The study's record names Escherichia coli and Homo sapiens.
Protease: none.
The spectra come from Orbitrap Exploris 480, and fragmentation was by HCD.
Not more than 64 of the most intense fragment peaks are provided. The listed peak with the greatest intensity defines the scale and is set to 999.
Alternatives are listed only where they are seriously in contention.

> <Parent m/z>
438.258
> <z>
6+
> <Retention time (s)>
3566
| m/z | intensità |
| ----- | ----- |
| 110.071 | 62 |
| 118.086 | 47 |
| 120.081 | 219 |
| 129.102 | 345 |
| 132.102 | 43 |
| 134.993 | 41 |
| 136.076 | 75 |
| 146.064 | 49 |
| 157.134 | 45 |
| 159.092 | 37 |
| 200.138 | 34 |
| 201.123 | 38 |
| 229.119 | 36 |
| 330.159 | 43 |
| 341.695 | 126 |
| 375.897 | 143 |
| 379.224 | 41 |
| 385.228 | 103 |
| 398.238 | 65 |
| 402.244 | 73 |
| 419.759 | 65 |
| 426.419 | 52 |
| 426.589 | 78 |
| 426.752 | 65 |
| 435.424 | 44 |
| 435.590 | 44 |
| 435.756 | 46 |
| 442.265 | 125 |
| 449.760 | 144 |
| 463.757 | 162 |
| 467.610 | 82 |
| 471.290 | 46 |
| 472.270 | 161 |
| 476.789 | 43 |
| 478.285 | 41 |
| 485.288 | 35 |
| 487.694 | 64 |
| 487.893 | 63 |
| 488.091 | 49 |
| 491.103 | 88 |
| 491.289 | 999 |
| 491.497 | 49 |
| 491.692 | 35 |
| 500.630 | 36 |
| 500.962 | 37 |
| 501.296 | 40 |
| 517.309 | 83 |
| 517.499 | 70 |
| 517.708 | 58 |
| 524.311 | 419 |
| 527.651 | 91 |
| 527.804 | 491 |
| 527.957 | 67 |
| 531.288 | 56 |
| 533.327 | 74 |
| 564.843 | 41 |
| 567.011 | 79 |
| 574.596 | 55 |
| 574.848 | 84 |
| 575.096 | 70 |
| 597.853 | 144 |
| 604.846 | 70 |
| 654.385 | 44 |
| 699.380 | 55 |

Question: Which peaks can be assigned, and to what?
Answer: 402.244 -> y4, 531.288 -> y5 +E, 699.380 -> y7 +PA, 442.265 -> y12^3, 491.289 -> y13^3 +F, 524.311 -> y14^3 +V, 567.011 -> y15^3 +K, 330.159 -> b2 +[Acetyl]-MR, 341.695 -> b5^2 +PVR, 398.238 -> b6^2 +L, 463.757 -> b7^2 +M, 527.804 -> b8^2 +K, 385.228 -> b9^3 +V, 500.962 -> b12^3 +FVT, 604.846 -> y11-17^2, 654.385 -> y12-17^2, 146.064 -> a1, 435.424 -> precursor-17^6, 201.123 -> int(VT), 120.081 -> F immonium, 435.590 -> precursor-17^6 iso1, 435.756 -> precursor-17^6 iso2, 501.296 -> b12^3 iso1

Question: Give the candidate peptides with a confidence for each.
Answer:
  [Acetyl]-MRPVRLMKVFVTRRIPAEGRVA (secure, 99%)

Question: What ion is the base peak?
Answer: The signal at m/z 491.289 is annotated y13^3: the last 13 residues (FVTRRIPAEGRVA), charge 3+.